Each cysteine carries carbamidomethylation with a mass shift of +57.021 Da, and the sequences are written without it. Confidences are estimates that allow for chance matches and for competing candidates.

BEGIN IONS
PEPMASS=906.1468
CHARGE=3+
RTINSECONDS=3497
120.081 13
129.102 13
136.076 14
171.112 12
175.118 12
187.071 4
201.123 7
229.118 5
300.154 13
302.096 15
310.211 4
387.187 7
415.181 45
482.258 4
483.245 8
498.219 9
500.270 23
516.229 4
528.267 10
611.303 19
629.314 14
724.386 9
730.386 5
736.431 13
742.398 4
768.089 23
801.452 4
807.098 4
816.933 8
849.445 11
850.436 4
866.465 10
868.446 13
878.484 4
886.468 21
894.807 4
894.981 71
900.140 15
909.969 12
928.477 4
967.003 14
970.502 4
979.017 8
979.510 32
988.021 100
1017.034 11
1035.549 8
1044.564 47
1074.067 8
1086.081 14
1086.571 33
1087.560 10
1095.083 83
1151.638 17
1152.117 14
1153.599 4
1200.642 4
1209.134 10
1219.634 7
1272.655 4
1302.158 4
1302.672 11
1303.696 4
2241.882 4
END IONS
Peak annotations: 175.118 y1 +R, 736.431 y13++, 866.465 y15++ +ME, 894.981 y16++ +G, 988.021 y17++ +W, 1044.564 y18++ +L, 1095.083 y19++ +T, 1151.638 y20++ +I, 1209.134 y21++ +D, 849.445 y22+++ +E, 1302.158 y23++ +G, 868.446 y23+++, 171.112 b2 +LG, 300.154 b3 +E, 415.181 b4 +D, 528.267 b5 +I, 629.314 b6 +T, 742.398 b7 +L, 928.477 b8 +W, 1086.571 b19++, 886.468 y16-NH3++, 979.017 y17-H2O++, 979.510 y17-NH3++, 1035.549 y18-H2O++, 1086.081 y19-H2O++, 1200.642 y21-NH3++, 611.303 b6-H2O, 724.386 b7-H2O, 387.187 a4, 500.270 a5, 900.140 precursor-H2O+++, 187.071 GE internal, 201.123 LS internal, 229.118 DI internal, 302.096 GED internal
Peptide call: LGEDITLWGMELGLLSMRRGELAR
How sure: confident, 99%
Mods: none
Precursor error: -0.5 ppm
Backbone bonds with an ion: 12 of 23
Protein: Inactive peptidyl-prolyl cis-trans isomerase FKBP6 (FKBP6, O75344)
Taxon: Homo sapiens
Observed mass: 2715.419 Da
Order not shown by the fragments: M10-E11, L12-R19, G20-A23

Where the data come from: Sample organism: Homo sapiens. Digestion: trypsin. Ions fragmented via HCD.